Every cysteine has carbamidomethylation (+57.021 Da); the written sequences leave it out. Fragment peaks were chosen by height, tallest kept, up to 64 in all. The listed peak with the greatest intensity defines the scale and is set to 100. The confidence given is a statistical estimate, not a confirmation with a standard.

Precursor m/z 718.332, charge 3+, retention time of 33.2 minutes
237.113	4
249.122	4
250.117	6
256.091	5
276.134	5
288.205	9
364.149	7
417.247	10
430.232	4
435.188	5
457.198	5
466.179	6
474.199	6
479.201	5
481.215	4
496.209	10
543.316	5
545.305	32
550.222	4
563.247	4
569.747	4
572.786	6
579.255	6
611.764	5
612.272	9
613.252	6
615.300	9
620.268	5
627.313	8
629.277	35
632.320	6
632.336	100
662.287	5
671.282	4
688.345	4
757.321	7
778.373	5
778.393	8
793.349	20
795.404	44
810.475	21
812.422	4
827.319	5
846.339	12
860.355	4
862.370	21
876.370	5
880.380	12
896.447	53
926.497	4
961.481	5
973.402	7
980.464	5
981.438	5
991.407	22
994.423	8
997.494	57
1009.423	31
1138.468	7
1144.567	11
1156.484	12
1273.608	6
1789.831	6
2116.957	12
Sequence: NKDGTNYSEFTTYSQELR
Confidence in the match: almost certain, 99%
Other candidates: n/a
Modified residues: none; Formula: C92H137N25O35; Theoretical neutral mass: 2151.9709 Da; Share of listed intensity explained: 70%; Cleavages seen: 10 of 17; Protein's organism: Caulobacter vibrioides
Ion assignments: [(249.12, "int FT"), (288.21, "y2"), (364.15, "int SEF"), (417.25, "y3"), (496.21, "b9-H2O 2+"), (545.31, "y4"), (569.75, "b10-H2O 2+"), (572.79, "y9 2+"), (612.27, "b6-H2O"), (613.25, "b6-NH3"), (620.27, "b11-H2O 2+"), (629.28, "b11 2+"), (632.34, "y5"), (671.28, "b12-NH3 2+"), (778.37, "y6-NH3"), (793.35, "b7"), (795.40, "y6"), (860.36, "b15-NH3 2+"), (862.37, "b8-H2O"), (880.38, "b8"), (896.45, "y7"), (980.46, "y8-NH3"), (991.41, "b9-H2O"), (997.49, "y8"), (1009.42, "b9"), (1144.57, "y9"), (1156.48, "b10"), (1273.61, "y10")]
Likely also present: LGGDQGVPAVIGEPK, charge 2, m/z 718.89; its peaks: y4 430.23, y5 543.32, b7 627.31, y8 810.48

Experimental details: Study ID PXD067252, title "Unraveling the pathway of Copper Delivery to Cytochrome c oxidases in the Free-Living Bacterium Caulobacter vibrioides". Source species: Caulobacter vibrioides NA1000. Peptides were generated by digestion with trypsin. What were the spectra measured on? timsTOF Pro.